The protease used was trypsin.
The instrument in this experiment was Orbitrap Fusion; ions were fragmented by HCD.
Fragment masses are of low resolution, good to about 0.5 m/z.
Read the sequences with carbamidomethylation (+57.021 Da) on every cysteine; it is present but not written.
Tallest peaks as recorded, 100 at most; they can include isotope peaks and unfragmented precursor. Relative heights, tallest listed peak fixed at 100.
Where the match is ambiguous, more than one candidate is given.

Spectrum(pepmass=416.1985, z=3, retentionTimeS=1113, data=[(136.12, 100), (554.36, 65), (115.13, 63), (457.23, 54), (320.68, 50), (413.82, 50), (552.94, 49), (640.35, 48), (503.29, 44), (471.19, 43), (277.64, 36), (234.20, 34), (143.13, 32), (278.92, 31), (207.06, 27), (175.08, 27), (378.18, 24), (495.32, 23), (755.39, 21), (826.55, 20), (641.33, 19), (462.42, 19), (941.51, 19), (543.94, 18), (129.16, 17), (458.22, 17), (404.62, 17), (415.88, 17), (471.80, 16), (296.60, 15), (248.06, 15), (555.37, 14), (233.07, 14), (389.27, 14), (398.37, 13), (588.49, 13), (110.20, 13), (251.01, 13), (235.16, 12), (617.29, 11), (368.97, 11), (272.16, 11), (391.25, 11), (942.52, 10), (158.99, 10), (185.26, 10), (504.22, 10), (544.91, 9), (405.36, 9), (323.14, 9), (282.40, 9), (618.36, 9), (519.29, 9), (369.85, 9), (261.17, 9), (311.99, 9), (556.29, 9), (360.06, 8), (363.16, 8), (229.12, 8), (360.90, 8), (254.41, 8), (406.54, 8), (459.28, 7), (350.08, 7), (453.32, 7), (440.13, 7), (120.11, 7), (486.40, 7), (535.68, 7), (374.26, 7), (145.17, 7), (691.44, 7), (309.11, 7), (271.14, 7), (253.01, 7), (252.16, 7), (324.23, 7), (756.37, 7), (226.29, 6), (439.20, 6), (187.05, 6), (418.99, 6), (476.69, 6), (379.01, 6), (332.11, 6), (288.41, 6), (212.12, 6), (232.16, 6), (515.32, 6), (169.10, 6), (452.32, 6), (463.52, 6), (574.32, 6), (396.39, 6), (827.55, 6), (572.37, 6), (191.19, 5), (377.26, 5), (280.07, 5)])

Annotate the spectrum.
175.08: y1, 389.27: y3, 503.29: y4, 640.35: y5, 320.68: y5++, 755.39: y6, 378.18: y6++, 826.55: y7, 413.82: y7++, 941.51: y8, 471.19: y8++, 552.94: y9++, 588.49: y10++, 143.13: b2, 271.14: y2-NH3, 115.13: a2, 110.20: H immonium, 136.12: Y immonium, 504.22: y4 isotope, 641.33: y5 isotope, 756.37: y6 isotope, 827.55: y7 isotope, 942.52: y8 isotope

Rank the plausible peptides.
1) AAYDADHNTLR	0.99

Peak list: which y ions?
y1, y3, y4, y5, y6, y7, y8, y9 and y10.

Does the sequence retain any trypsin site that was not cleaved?
The peptide contains none.